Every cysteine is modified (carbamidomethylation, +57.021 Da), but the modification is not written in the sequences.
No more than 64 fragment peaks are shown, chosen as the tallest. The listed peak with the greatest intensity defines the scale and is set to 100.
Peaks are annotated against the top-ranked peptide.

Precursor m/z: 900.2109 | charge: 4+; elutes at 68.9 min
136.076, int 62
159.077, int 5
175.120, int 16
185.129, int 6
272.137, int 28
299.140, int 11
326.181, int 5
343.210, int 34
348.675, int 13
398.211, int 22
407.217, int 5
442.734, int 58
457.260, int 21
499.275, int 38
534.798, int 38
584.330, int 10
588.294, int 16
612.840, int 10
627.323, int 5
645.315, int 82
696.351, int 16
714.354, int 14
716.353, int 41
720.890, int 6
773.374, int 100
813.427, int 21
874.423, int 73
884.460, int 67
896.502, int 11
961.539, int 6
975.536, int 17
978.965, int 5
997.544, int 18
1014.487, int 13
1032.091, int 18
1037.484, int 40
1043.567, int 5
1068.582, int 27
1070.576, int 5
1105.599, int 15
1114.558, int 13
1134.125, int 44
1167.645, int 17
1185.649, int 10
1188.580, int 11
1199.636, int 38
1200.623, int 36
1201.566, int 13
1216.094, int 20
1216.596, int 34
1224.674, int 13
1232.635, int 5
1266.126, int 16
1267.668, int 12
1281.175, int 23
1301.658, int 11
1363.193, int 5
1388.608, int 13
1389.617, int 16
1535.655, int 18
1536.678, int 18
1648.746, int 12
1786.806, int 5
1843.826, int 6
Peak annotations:
m/z 175.120: y1
m/z 343.210: y3
m/z 588.294: y5
m/z 645.315: y6
m/z 716.353: y7
m/z 773.374: y8
m/z 874.423: y9
m/z 1037.484: y10
m/z 1388.608: y13
m/z 1216.094: y23^2
m/z 272.137: b2
m/z 627.323: b6
m/z 714.354: b7
m/z 813.427: b8
m/z 407.217: b8^2
m/z 884.460: b9
m/z 442.734: b9^2
m/z 997.544: b10
m/z 499.275: b10^2
m/z 1068.582: b11
m/z 534.798: b11^2
m/z 1167.645: b12
m/z 584.330: b12^2
m/z 1224.674: b13
m/z 612.840: b13^2
m/z 975.536: b20^2
m/z 1105.599: b22^2
m/z 1134.125: b23^2
m/z 1199.636: b24^2
m/z 1281.175: b25^2
m/z 326.181: y3-17
m/z 696.351: b7-18
m/z 348.675: b7-18^2
m/z 398.211: b8-18^2
m/z 720.890: b15-18^2
m/z 159.077: internal TG
m/z 185.129: internal AL
m/z 136.076: imm. Y
m/z 1216.596: y23^2 iso1
m/z 1389.617: y13 iso1
Suggested sequence: RN[Deamidated]GQLGSVALAVGFSLALGHLFGMYYTGAGMNPAR
Estimated confidence: 0.95
Modifications: deamidation on N2; Chemical formula: C161H249N45O45S2; Monoisotopic mass: 3596.8021 Da; Intensity explained: 80%; Bonds covered: 21 of 34; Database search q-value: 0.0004; Order not fixed by the main ion series: R1-N2, G3-G6, F14-H20, L21-F22, M31-N32, P33-A34

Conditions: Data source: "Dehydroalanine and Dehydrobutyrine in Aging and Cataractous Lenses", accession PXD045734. The analysed material came from Homo sapiens. Sample details: material: lens fiber cells; extract: urea-insoluble fraction; lens region: inner nucleus. The sample was digested using trypsin. The instrument was Q Exactive, and the fragmentation method was HCD.